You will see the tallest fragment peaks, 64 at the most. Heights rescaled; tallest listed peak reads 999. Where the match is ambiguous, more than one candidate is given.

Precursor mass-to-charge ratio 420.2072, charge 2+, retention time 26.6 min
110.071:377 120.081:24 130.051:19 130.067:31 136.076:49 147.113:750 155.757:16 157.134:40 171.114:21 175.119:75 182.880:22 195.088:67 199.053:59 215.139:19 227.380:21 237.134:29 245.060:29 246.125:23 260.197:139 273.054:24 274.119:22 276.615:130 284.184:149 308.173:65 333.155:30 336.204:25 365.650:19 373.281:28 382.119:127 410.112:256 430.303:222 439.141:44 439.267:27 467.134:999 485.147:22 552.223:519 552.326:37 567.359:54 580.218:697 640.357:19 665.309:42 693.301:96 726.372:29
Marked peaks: [(147.113, "y1"), (260.197, "y2"), (373.281, "y3"), (430.303, "y4"), (567.359, "y5"), (284.184, "y5^2+"), (273.054, "b2"), (410.112, "b3"), (467.134, "b4"), (580.218, "b5"), (693.301, "b6"), (245.060, "a2"), (382.119, "a3"), (439.141, "a4"), (552.223, "a5"), (665.309, "a6"), (171.114, "int(GI)"), (195.088, "int(HG)"), (308.173, "int(HGI)"), (110.071, "imm(H)")]
Rank 1: C(pyrocam)EHGIIK
ID confidence: 0.75
Precursor neutral mass: 838.400 Da

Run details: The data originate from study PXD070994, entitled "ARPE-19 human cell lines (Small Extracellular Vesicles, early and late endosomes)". Species of origin: Homo sapiens. Conditions of this sample: strain: ARPE-19; material: small extracellular vesicles. The digesting enzyme was trypsin. For these measurements the instrument was Q Exactive HF.